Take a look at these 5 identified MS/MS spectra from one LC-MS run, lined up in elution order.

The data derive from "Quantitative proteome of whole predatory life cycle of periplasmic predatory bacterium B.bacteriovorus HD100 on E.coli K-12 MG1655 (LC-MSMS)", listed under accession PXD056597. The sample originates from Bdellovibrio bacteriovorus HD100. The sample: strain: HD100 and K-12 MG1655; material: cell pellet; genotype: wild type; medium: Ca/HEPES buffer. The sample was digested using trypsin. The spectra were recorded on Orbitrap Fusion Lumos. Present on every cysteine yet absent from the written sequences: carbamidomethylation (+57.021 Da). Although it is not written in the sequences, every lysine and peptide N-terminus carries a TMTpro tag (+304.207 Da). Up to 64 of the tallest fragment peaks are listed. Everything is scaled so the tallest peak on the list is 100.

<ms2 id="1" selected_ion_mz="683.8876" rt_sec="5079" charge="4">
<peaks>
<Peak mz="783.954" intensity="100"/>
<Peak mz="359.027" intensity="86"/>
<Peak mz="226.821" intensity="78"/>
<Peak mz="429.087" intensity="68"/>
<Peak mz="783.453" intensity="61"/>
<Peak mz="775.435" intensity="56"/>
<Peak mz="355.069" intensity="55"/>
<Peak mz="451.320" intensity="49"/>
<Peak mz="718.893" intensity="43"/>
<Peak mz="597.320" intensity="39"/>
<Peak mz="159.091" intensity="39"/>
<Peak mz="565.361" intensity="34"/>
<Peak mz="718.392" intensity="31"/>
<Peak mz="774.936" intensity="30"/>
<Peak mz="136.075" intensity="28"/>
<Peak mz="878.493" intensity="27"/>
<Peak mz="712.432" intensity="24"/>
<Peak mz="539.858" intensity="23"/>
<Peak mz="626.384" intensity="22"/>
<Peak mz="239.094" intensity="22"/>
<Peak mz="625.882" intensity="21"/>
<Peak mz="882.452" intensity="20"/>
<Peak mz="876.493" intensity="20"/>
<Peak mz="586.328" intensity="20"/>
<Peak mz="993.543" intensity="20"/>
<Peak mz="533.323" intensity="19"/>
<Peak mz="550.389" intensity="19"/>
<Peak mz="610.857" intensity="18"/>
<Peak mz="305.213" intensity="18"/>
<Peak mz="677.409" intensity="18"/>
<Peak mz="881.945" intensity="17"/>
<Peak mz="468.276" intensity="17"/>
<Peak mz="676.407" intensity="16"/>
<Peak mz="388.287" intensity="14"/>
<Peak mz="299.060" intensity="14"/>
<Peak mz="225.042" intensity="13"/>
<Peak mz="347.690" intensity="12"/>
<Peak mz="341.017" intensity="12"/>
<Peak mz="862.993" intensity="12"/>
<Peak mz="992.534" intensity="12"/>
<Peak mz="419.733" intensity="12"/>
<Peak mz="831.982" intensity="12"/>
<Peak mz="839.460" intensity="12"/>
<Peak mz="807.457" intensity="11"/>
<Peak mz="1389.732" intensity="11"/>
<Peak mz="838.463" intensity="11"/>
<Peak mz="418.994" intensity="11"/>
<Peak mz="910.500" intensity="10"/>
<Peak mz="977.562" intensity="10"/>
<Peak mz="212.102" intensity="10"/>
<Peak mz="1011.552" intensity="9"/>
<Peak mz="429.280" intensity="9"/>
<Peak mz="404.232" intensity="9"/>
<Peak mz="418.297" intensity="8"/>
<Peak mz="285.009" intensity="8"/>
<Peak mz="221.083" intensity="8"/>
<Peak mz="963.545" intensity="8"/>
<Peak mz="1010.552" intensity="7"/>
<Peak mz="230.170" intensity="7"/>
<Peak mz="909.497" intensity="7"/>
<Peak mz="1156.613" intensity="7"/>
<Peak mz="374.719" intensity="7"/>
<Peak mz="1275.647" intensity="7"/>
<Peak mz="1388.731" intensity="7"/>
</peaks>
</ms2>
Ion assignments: y1 +K at 451.320, y2 +V at 550.389, y5^2 +HGL at 429.280, y14^2 at 963.545, b1 +Y at 468.276, b2 +E at 597.320, b4 +PL at 807.457, b5 +A at 878.493, b6 +V at 977.562, b12^2 at 881.945, imm Y at 136.075, cleaved tag at 305.213, b12^2+i at 882.452
Candidate sequences:
1. YEPLAVLEHYQDLHGLVK (confidence 99%)
Likely also present: YVDVGATYYFNK (3+), giving y2 at 565.361, y3 at 712.432, b5 at 838.463, b6 at 909.497, b7 at 1010.552

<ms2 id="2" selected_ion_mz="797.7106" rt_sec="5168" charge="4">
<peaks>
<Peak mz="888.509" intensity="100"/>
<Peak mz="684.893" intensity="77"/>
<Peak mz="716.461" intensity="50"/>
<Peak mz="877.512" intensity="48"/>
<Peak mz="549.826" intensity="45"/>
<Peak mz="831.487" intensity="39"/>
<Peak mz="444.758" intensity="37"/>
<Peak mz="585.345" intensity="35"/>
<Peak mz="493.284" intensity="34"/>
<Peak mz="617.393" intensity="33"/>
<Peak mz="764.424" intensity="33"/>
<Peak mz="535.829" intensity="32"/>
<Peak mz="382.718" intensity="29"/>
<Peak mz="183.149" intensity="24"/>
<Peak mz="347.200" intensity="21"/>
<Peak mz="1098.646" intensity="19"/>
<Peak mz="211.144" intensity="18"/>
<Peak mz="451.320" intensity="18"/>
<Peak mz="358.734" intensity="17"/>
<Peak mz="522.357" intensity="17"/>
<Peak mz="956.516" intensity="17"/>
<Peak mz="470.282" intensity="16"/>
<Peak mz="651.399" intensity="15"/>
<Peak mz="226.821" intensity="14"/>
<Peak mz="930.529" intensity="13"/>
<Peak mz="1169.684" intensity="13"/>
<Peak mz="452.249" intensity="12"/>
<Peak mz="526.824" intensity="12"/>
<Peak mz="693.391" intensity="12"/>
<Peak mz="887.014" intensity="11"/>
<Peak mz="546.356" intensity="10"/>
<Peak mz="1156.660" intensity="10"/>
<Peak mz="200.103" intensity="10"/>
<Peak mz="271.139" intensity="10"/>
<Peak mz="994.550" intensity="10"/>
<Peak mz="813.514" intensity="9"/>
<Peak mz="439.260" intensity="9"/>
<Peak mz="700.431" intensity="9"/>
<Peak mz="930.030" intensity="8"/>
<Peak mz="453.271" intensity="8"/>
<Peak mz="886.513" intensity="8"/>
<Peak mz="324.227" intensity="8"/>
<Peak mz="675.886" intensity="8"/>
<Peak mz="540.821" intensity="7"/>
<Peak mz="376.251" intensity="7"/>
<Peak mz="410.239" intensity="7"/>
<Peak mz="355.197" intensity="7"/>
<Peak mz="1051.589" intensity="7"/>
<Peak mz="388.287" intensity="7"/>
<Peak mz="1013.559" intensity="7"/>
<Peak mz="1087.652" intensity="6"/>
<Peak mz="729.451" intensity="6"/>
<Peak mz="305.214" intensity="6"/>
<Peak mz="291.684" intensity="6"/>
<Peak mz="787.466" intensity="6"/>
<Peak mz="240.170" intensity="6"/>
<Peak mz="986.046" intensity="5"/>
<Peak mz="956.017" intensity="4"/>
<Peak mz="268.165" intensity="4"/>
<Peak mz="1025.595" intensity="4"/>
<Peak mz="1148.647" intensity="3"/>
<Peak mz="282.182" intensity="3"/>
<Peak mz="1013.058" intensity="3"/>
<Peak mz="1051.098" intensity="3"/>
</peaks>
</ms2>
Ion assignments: y1 +K at 451.320, y2 +A at 522.357, y3 +E at 651.399, y6 +FNL at 1025.595, y7^2 +K at 729.451, y11^2 at 886.513, y12^2 +S at 930.030, y13^2 +E at 994.550, y14^2 +I at 1051.098, b1 +M[Oxidation] at 452.249, b3 +LQ at 693.391, b4 +A at 764.424, b5 +L at 877.512, b7 +PL at 1087.652, y13-17^2 at 986.046, b4-64 at 700.431, b5-64 at 813.514, internal GAA at 200.103, internal ALP at 282.182, internal LPL at 324.227, internal QALP at 410.239, internal PLIE at 453.271, cleaved tag at 305.214, y11^2+i at 887.014, y12^2+i at 930.529
Candidate sequences:
1. M[Oxidation]LQALPLIESGAADKFNLEAK (confidence 99%)

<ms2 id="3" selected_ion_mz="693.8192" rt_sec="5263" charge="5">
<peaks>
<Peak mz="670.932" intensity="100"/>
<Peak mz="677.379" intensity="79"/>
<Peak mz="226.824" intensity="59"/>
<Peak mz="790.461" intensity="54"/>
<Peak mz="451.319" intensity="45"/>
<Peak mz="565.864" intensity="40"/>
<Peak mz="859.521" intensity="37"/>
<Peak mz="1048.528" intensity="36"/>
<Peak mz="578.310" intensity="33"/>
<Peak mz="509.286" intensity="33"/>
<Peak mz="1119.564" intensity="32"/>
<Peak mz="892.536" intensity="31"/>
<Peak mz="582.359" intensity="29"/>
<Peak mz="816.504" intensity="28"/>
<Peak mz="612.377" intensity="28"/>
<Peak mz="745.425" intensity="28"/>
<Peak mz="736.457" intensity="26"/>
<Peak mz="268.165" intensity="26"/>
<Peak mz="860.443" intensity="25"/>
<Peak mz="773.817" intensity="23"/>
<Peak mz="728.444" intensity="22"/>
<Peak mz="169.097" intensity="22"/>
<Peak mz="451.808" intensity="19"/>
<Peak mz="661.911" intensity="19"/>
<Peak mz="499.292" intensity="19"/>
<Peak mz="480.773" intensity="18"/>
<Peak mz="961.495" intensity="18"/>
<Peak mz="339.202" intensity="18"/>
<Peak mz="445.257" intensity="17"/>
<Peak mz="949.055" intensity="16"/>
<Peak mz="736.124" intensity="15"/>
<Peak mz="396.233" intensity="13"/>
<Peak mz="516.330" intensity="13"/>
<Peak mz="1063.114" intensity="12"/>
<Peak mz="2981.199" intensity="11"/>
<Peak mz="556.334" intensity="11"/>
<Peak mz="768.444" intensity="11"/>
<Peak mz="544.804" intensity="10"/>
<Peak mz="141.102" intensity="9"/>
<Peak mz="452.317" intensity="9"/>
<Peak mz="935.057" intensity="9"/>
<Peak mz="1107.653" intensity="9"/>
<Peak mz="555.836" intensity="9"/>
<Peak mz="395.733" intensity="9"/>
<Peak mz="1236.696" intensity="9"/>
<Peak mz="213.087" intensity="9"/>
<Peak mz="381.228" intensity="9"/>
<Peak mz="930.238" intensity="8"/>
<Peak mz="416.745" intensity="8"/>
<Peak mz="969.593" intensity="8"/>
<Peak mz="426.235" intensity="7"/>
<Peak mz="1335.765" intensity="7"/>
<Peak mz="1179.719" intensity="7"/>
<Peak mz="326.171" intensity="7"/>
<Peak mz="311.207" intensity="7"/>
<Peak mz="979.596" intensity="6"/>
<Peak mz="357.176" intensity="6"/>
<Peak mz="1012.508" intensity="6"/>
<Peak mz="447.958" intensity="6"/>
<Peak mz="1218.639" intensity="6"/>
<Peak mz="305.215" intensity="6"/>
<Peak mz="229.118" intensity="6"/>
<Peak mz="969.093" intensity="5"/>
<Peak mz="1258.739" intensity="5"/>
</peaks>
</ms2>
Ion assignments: y1 +K at 451.319, y5^2 at 451.808, y6^2 +E at 516.330, y7^2 +V at 565.864, y9^2 +PI at 670.932, y10^2 +D at 728.444, y15^2 at 969.093, y17^3 +IR at 736.124, y18^3 +I at 773.817, y19^3 +Q at 816.504, y20^3 +E at 859.521, y21^3 +V at 892.536, y22^3 +I at 930.238, b3 +SEG at 578.310, b4 +V at 677.379, b5 +I at 790.461, b15^2 at 949.055, b17^2 +ID at 1063.114, internal DP at 213.087, internal VE at 229.118, internal IDP at 326.171, internal VEQ at 357.176, cleaved tag at 305.215, y17^3+i at 736.457, y15^2+i at 969.593
Candidate sequences:
1. SEGVIVEQIIRPTGLIDPIVEVRPVK (confidence 99%)

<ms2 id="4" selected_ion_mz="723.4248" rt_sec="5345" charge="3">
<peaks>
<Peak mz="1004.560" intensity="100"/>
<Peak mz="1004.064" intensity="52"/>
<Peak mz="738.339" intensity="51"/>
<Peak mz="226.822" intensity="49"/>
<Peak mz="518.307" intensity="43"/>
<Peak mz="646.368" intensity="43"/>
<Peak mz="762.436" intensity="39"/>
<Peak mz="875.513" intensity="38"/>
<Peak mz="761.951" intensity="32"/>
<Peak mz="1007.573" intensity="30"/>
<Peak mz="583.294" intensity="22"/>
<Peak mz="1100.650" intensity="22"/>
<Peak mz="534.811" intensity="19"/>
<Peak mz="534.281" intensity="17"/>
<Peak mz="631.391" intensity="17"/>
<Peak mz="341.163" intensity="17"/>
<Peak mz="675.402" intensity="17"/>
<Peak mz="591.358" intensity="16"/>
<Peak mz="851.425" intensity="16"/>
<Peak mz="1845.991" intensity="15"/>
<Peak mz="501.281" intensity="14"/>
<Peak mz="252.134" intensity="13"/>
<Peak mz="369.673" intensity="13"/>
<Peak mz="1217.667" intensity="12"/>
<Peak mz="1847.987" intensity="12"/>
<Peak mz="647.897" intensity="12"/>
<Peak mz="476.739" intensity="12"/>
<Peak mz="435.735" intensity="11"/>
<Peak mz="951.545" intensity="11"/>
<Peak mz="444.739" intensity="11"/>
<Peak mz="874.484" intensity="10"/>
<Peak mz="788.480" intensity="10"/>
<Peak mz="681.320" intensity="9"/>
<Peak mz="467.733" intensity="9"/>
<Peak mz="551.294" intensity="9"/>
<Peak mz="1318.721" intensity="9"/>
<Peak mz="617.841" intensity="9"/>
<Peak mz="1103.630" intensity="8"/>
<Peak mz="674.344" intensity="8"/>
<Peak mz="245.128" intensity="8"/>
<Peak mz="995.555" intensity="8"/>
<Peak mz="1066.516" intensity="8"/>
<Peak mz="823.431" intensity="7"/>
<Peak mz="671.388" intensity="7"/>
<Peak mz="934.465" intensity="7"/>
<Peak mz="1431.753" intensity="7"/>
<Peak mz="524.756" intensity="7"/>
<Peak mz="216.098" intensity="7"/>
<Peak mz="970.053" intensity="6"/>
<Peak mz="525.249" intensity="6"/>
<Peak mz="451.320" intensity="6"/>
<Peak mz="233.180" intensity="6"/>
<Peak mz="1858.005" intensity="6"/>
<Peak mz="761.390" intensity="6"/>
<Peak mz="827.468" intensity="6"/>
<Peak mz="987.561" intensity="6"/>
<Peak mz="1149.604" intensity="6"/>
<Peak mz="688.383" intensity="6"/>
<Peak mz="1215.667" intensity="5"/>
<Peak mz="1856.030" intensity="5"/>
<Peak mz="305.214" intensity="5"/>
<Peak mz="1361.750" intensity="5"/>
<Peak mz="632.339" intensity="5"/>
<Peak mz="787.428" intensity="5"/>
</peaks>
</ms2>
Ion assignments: y5 at 646.368, y6 +D at 761.390, y7 +L at 874.484, y8 +I at 987.561, y9 +L at 1100.650, y10 +D at 1215.667, y12 +SE at 1431.753, b4^2 at 534.811, b5^2 +L at 591.358, b6^2 +I at 647.897, b8^2 +LD at 761.951, b9^2 +M at 827.468, b10-17^2 at 875.513, cleaved tag at 305.214
Candidate sequences:
1. KSEDLILDMLNIR (confidence 99%)
Likely also present: NDM[Oxidation]GLTNVEIMIPFVR (3+), giving y4 at 518.307, b2 at 534.281, y5 at 631.391, b3 at 681.320, b4 at 738.339, y6 at 762.436, b5 at 851.425, y8 at 1004.560, b7 at 1066.516, y9 at 1103.630, y10 at 1217.667, y11 at 1318.721

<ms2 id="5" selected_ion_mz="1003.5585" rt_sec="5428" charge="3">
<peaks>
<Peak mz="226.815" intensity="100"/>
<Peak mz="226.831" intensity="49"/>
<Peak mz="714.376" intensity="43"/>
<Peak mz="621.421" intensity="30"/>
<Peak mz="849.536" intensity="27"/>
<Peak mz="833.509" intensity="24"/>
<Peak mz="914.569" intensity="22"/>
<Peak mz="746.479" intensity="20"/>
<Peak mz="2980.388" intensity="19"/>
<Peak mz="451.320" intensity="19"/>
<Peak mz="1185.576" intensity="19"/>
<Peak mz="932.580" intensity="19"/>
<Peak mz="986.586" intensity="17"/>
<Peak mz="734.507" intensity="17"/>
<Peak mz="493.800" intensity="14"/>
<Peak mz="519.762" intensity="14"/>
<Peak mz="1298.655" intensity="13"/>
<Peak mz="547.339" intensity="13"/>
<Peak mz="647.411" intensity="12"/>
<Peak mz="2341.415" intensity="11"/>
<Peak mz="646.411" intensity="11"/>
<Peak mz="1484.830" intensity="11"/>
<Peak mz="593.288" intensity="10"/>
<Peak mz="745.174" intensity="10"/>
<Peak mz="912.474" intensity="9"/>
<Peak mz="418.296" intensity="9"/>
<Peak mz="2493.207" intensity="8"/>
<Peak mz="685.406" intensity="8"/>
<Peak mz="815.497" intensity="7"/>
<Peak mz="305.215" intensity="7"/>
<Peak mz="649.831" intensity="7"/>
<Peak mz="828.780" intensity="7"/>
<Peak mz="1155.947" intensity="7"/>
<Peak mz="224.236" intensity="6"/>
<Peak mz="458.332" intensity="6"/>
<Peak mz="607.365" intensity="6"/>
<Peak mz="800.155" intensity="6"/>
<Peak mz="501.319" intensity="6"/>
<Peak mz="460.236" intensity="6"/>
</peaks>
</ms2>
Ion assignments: y1 +K at 451.320, y3 +GL at 621.421, y4 +I at 734.507, y5 +D at 849.536, y6 +H at 986.586, y6^2 at 493.800, y8^2 +NI at 607.365, y10^2 +GV at 685.406, y11 +D at 1484.830, b3 +FFD at 714.376, b5 +PT at 912.474, b8 +SGE at 1185.576, b9 +I at 1298.655, cleaved tag at 305.215
Candidate sequences:
1. FFDPTSGEILIDGVNIHDIGLK (confidence 99%)